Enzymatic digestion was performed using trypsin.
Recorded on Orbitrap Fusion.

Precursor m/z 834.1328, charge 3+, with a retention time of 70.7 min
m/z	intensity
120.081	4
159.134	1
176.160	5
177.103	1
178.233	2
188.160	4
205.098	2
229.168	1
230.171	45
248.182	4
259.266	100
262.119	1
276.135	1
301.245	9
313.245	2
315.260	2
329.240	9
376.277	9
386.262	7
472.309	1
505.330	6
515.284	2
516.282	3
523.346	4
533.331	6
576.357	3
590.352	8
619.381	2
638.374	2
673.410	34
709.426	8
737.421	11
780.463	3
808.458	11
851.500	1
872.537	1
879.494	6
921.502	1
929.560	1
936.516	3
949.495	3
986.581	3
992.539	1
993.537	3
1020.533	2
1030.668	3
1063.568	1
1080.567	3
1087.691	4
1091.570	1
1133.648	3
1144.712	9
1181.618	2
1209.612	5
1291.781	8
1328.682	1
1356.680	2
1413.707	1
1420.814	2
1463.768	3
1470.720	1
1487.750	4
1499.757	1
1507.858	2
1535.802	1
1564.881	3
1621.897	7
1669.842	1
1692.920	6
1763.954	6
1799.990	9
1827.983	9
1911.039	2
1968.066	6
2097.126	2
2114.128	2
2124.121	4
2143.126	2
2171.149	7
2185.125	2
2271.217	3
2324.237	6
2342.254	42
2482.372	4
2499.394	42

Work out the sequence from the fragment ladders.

Precursor at m/z 834.1328 and 3+, hence neutral mass 2499.377 Da.

In the y series, reading runs from the C-terminus and begins at water plus a proton (19.018):
y1 376.277: +357.259 = K(+229.16)
y3 576.357: +200.080 = tentatively A + E, order unknown
y4 673.410: +97.053 = P
y5 1030.668: +357.258 = K(+229.16)
y6 1087.691: +57.023 = G
y7 1144.712: +57.021 = G
y8 1291.781: +147.069 = F
y9 1420.814: +129.033 = E
y10 1507.858: +87.044 = S
y11 1564.881: +57.023 = G
y12 1621.897: +57.016 = G
y 1911.039: +289.142 = residues left unassigned
y 1968.066: +57.027 = G
Remaining mass between the last y ion and MH+: 532.32 = tentatively F + R, or M(+15.99) + R, after taking off the terminal +229.16, order unknown

b ladder (N-terminus first), start = proton (1.007):
b1 329.240: +328.233 = V with the terminal +229.16
b2 386.262: +57.022 = G
b3 533.331: +147.069 = F
b4 590.352: +57.021 = G
b5 737.421: +147.069 = F
b6 808.458: +71.037 = A
b7 879.494: +71.036 = A
b8 936.516: +57.022 = G
b9 993.537: +57.021 = G
b10 1080.567: +87.030 = S
b11 1209.612: +129.045 = E
b12 1356.680: +147.068 = F
b13 1413.707: +57.027 = G
b14 1470.720: +57.013 = G
b15 1827.983: +357.263 = K(+229.16)

That gives [+229.1629]-VGFGFAAGGSEFGGK[+229.1629]P[gap 200.080]K[+229.1629]; these steps do not settle the rest.

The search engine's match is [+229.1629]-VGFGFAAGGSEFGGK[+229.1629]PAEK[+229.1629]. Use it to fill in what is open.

AE accounts for the 200.080 gap (calc. 200.080).
Calculated mass 2499.373 Da; observed 2499.377 Da.

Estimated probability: 99%
Peak labels:
m/z 376.277: y1
m/z 576.357: y3
m/z 673.410: y4
m/z 1030.668: y5
m/z 1087.691: y6
m/z 1144.712: y7
m/z 1291.781: y8
m/z 1420.814: y9
m/z 1507.858: y10
m/z 1564.881: y11
m/z 1621.897: y12
m/z 1911.039: y15
m/z 1968.066: y16
m/z 329.240: b1
m/z 386.262: b2
m/z 533.331: b3
m/z 590.352: b4
m/z 737.421: b5
m/z 808.458: b6
m/z 879.494: b7
m/z 936.516: b8
m/z 993.537: b9
m/z 1080.567: b10
m/z 1209.612: b11
m/z 1356.680: b12
m/z 1413.707: b13
m/z 1470.720: b14
m/z 1827.983: b15
m/z 2097.126: y17-H2O
m/z 301.245: a1
m/z 505.330: a3
m/z 709.426: a5
m/z 780.463: a6
m/z 851.500: a7
m/z 1181.618: a11
m/z 1328.682: a12
m/z 1799.990: a15
m/z 262.119: int. GFG
m/z 276.135: int. GFA
m/z 472.309: int. GGK[+229.1629]
m/z 619.381: int. FGGK[+229.1629]
m/z 120.081: imm. F
m/z 230.171: whole tag